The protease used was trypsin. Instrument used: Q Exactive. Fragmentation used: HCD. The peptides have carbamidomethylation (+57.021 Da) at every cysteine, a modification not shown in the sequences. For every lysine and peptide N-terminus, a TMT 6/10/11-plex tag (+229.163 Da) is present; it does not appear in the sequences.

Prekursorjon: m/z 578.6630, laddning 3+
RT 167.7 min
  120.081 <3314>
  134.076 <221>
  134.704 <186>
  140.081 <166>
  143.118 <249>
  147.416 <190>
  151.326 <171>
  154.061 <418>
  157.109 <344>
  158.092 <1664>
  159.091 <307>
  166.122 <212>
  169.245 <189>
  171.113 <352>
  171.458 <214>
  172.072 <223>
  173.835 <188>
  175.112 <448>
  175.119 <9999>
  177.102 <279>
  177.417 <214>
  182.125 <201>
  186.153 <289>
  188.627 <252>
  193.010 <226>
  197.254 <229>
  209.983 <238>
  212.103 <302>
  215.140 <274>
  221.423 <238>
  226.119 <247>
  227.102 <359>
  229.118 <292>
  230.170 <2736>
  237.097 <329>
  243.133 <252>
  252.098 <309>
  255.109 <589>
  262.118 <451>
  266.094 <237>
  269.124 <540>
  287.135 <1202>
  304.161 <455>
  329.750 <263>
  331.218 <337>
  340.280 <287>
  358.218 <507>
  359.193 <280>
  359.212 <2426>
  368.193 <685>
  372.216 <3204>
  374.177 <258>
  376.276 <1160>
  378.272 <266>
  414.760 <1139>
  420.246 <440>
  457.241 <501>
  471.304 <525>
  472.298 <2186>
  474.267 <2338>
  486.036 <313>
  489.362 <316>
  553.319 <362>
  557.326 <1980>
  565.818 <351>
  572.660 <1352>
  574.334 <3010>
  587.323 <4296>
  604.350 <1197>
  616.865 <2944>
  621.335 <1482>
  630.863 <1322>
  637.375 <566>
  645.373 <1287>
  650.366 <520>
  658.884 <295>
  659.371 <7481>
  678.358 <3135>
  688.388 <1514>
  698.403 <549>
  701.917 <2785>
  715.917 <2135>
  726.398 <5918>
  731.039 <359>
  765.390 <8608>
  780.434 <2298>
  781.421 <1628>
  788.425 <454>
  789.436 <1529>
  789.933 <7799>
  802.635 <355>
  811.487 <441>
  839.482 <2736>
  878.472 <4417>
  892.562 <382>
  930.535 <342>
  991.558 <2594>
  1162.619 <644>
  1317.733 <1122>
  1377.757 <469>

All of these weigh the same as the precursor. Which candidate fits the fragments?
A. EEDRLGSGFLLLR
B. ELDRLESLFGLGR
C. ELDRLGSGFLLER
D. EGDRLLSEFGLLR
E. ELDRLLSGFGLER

E, peptide ELDRLLSGFGLER. b and y ion matches: 5 for A, 10 for B, 14 for C, 4 for D and 20 for E.

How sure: 99%
Identified fragments: 120.081 [imm(F)]; 143.118 [int GL-CO]; 157.109 [y1-H2O+]; 158.092 [y1-NH3+]; 171.113 [int GL]; 175.119 [y1+]; 215.140 [int LE-CO]; 229.118 [int LD]; 230.170 [tag ion]; 243.133 [int LE]; 262.118 [int GFG]; 287.135 [y2-NH3+]; 304.161 [y2+]; 331.218 [a1+]; 359.212 [b1+]; 372.216 [b4++]; 420.246 [b5-NH3++]; 457.241 [y4-NH3+]; 472.298 [b2+]; 474.267 [y4+]; 557.326 [b8++]; 565.818 [y10-NH3++]; 572.660 [precursor-H2O+++]; 574.334 [y10++]; 587.323 [b3+]; 621.335 [y5+]; 630.863 [b9++]; 650.366 [b10-H2O++]; 659.371 [b10++]; 678.358 [y6+]; 688.388 [y12++]; 715.917 [b11++]; 726.398 [b4-NH3+]; 765.390 [y7+]; 780.434 [b12++]; 839.482 [b5-NH3+]; 878.472 [y8+]; 991.558 [y9+]; 1317.733 [b10+]